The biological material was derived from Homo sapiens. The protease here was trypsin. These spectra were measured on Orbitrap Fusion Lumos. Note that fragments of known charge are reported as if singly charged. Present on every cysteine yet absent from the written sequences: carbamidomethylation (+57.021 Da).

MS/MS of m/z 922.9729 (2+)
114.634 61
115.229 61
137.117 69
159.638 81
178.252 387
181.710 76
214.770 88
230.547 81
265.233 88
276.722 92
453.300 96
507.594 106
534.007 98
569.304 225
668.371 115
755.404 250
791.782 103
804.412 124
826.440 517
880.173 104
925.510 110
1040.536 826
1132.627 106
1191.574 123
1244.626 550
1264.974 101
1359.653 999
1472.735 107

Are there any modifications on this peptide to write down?
Affirmative: a heavy SILAC label on R17.

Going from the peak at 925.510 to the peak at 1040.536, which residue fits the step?
The separation is 115.026, consistent with aspartate (D) at residue mass 115.027.

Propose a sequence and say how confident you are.
IATSLDGFDVASVQQQR(+10)
ID confidence: almost certain

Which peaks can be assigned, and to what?
569.304 -> y4, 668.371 -> y5, 755.404 -> y6, 826.440 -> y7, 925.510 -> y8, 1040.536 -> y9, 1244.626 -> y11, 1359.653 -> y12, 1472.735 -> y13

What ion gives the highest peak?
At m/z 1359.653: y12, corresponding to the last 12 residues (DGFDVASVQQQR), charge 1+.

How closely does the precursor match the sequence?
The theoretical value, m/z 922.9725, yields a relative error of +0.5 ppm.